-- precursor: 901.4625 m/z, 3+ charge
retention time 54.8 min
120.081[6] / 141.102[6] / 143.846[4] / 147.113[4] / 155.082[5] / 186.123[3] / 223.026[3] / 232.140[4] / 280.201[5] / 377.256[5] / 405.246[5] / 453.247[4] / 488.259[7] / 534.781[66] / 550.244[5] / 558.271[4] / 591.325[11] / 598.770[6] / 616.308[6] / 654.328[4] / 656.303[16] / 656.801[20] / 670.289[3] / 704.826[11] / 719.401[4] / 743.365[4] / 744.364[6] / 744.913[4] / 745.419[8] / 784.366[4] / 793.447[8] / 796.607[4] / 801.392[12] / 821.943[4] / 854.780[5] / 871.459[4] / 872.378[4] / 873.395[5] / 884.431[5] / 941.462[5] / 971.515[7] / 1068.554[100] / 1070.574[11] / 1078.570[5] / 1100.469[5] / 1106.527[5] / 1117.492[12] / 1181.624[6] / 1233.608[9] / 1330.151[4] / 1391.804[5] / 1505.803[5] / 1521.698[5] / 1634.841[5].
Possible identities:
1. APFNQEGQSTGPPPLIPGLGQQGAQGR - confident
Modified residues: none; Elemental formula: C117H184N36O38; Monoisotopic mass: 2701.3572 Da; Mass error: +3.1 ppm; Matched intensity: 63%; Bond coverage: 13 of 26
Explained peaks: imm(F) 120.081; a2 141.102; internal GP 155.082; y2 232.140; internal PPPL 405.246; internal PGLGQ 453.247; y5 488.259; y11^2+ 534.781; b5 558.271; y12^2+ 591.325; y6 616.308; b6-NH3 670.289; y7 744.364; y15^2+ 744.913; y8-NH3 784.366; y16^2+ 793.447; y8 801.392; y17^2+ 821.943; b8 872.378; y10 971.515; y11 1068.554; b11-NH3 1100.469; b11 1117.492; y12 1181.624; b16 1634.841

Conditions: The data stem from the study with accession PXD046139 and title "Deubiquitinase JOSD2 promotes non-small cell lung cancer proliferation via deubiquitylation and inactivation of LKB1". Taxon: Homo sapiens. Sample conditions: material: cell lysate affinity pull-down. Peptides were generated by digestion with trypsin. Fragment spectra were generated by HCD and measured on Q Exactive Plus.